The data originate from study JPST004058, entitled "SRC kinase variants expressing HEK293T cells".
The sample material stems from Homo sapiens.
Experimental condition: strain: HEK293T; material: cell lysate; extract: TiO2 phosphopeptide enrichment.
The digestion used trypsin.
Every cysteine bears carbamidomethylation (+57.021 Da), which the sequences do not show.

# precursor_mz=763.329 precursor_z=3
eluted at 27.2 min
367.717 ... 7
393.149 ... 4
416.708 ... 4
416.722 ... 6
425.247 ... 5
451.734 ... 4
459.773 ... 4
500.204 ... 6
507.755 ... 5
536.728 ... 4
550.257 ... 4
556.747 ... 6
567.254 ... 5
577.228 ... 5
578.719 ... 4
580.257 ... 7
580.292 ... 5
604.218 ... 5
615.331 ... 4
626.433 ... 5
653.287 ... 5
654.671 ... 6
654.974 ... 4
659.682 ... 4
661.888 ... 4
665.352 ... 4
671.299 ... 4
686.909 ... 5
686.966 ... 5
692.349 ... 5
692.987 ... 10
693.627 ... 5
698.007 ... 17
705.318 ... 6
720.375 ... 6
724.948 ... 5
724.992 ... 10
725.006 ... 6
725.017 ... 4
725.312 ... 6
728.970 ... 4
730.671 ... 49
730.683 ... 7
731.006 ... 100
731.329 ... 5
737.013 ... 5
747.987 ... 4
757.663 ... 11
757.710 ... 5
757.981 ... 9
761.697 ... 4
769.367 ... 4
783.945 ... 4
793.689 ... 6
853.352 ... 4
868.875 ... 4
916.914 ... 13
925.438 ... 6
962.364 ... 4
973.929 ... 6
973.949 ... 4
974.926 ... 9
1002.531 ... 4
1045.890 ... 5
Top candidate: NPEDKS(ph)PQLSLS(ph)PRPAS(ph)PK
Certainty: 0.80
Other contenders: nothing close
Fragment assignments:
* 416.71 = y(7)^2
* 500.20 = y(8)^2 +S(ph)
* 556.75 = y(9)^2 +L
* 769.37 = y(13)^2
* 916.91 = y(15)^2 +KS(ph)
* 725.31 = y(18)^3 +PED
* 393.15 = y(3)-H2O
* 367.72 = y(7)-H3PO4^2
* 507.76 = y(9)-H3PO4^2
* 720.38 = y(13)-H3PO4^2
* 925.44 = y(16)-H3PO4^2
* 653.29 = b(6)-H3PO4
* 536.73 = b(9)-NH3^2
* 973.93 = b(17)-H3PO4^2
* 730.67 = precursor-H3PO4^3
* 757.66 = precursor-NH3^3
* 731.01 = precursor-H3PO4^3 M+1